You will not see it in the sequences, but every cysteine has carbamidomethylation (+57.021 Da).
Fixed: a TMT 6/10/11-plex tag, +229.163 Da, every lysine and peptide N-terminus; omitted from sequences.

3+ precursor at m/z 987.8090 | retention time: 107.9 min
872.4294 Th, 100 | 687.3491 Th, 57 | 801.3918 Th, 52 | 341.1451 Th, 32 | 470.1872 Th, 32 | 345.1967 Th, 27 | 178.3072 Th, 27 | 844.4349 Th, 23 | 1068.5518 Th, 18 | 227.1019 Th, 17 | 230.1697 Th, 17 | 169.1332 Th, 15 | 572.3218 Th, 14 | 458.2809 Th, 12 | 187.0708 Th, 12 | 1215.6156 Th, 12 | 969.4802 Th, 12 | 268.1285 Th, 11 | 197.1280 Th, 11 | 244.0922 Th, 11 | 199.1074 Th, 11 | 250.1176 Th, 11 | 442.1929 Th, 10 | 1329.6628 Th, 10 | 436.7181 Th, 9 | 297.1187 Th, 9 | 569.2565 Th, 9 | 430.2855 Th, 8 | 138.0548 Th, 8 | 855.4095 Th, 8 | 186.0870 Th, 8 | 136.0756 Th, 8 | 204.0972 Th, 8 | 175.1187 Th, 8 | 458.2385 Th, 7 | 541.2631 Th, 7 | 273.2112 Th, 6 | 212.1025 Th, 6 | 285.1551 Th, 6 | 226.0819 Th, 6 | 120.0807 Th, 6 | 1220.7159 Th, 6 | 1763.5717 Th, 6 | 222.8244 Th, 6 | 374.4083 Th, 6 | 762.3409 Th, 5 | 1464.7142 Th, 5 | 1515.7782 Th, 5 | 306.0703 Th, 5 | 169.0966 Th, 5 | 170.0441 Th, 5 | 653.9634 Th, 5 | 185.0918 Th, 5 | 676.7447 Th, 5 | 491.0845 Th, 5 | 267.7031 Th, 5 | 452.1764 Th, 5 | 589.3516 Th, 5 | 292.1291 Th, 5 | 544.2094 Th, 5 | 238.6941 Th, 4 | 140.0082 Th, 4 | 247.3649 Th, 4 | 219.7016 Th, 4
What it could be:
1. DINDNAPVFNPSTYQGQVPENEVNA [90%]
Modifications: only the fixed ones | Calculated mass: 2960.3991 Da | Precursor mass error: +2.0 ppm | Bonds covered: 11 of 24 | Residues whose order the peaks leave open: P11-V23, N24-A25
Peak assignments:
* 872.4294 = b6
* 687.3491 = b4
* 801.3918 = b5
* 341.1451 = int(PEN)
* 470.1872 = int(PENE)
* 345.1967 = b1
* 844.4349 = a6
* 1068.5518 = b8
* 227.1019 = int(PE)
* 230.1697 = intact tag
* 169.1332 = int(PV-CO)
* 572.3218 = b3
* 458.2809 = b2
* 187.0708 = y2-NH3
* 1215.6156 = b9
* 969.4802 = b7
* 197.1280 = int(PV)
* 244.0922 = int(EN)
* 199.1074 = int(PE-CO)
* 1329.6628 = b10
* 569.2565 = int(PENEV)
* 430.2855 = a2
* 855.4095 = b6-NH3
* 186.0870 = y2-H2O
* 136.0756 = immonium Y
* 204.0972 = y2
* 458.2385 = int(PVFN)
* 212.1025 = int(NP)
* 285.1551 = y3-H2O
* 226.0819 = int(EN-H2O)
* 120.0807 = immonium F
* 169.0966 = int(AP)
* 185.0918 = int(PS)
* 292.1291 = int(YQ)

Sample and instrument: Organism of origin: Mus musculus. Conditions of this sample: material: jejunal tissue. Proteolysis: trypsin. MS2 spectra: HCD, acquired on Orbitrap Fusion Lumos.